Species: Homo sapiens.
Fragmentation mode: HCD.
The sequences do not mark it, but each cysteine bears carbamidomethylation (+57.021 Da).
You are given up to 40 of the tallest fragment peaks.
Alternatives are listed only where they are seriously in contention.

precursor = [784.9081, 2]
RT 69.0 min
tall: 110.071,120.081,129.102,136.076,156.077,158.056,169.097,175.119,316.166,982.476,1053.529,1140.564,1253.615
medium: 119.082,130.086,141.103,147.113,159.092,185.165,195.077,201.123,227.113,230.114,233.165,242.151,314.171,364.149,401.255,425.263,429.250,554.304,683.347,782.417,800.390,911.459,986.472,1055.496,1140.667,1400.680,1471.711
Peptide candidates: {"PAFLSAAEVEEHLR": 0.99}
Mods: none
Calculated monoisotopic mass: 1567.7995 Da
Explained intensity: 57%
Backbone bonds with an ion: 10 of 13
From protein: Ketimine reductase mu-crystallin (CRYM, Q14894)
Protein positions: 5-18
Measured neutral mass: 1567.802 Da
Order not fixed by the main ion series: P1-A2, H12-L13
Fragment ions: 1140.564 (y10); 316.166 (b3); 169.097 (b2); 120.081 (Imm-F); 175.119 (y1); 1053.529 (y9); 110.071 (Imm-H); 141.103 (a2); 230.114 (int. SAA); 911.459 (y7); 782.417 (y6); 554.304 (y4); 683.347 (y5); 425.263 (y3); 401.255 (a4); 201.123 (int. LS); 429.250 (b4)